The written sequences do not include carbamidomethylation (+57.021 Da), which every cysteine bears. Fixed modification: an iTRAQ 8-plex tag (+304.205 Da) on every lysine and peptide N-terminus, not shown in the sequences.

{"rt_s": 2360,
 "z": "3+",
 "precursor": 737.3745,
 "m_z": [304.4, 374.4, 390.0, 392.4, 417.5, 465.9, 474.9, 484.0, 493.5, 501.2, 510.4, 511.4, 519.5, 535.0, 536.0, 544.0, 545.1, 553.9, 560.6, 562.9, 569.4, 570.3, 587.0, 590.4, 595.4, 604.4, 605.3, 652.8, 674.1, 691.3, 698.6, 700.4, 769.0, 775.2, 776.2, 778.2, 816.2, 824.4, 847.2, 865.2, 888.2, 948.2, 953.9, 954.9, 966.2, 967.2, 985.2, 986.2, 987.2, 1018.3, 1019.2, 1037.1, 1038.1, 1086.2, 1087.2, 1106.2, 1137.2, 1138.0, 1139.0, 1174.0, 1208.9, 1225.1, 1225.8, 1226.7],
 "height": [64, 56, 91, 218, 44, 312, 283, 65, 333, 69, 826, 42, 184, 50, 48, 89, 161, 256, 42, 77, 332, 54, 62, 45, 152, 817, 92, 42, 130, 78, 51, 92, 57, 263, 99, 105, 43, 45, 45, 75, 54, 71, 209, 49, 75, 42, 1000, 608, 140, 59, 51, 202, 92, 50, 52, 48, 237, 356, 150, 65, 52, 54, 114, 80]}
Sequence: SPSDSSTASTPITEQIER
Estimated confidence: 0.99
Theoretical neutral mass: 2209.1017 Da | Precursor mass error: -0.0 ppm | Matched intensity: 49% | Bond coverage: 11 of 17 | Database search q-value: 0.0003 | From protein: Drebrin (Dbn1, Q07266) | Protein positions: 383-400 | Measured neutral mass: 2209.102 Da | Order not fixed by the main ion series: S1-D4, P11-I12, Q15-I16, E17-R18
Ion assignments: 985.2: y8, 604.4: b10-H2O^2+, 986.2: y8 isotope, 493.5: y8^2+, 775.2: y6, 553.9: b9-H2O^2+, 953.9: b16^2+, 1037.1: b8, 545.1: y4, 674.1: y5, 778.2: b5, 776.2: y6 isotope, 1038.1: b8 isotope, 544.0: y9^2+, 691.3: b4, 562.9: b9^2+, 865.2: b6, 966.2: b7, 769.0: b13^2+, 847.2: b6-H2O, 967.2: b7 isotope, 652.8: b11-H2O^2+

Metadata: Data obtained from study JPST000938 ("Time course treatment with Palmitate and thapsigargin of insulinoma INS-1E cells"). The sample analysed here came from Rattus rattus. Sample conditions: material: INS-1E insulinoma cells; strain: INS-1E. Proteins were digested with trypsin. Instrument: LTQ Orbitrap Velos (fragmentation by CID). MS2 resolution: low (0.5 m/z tolerance).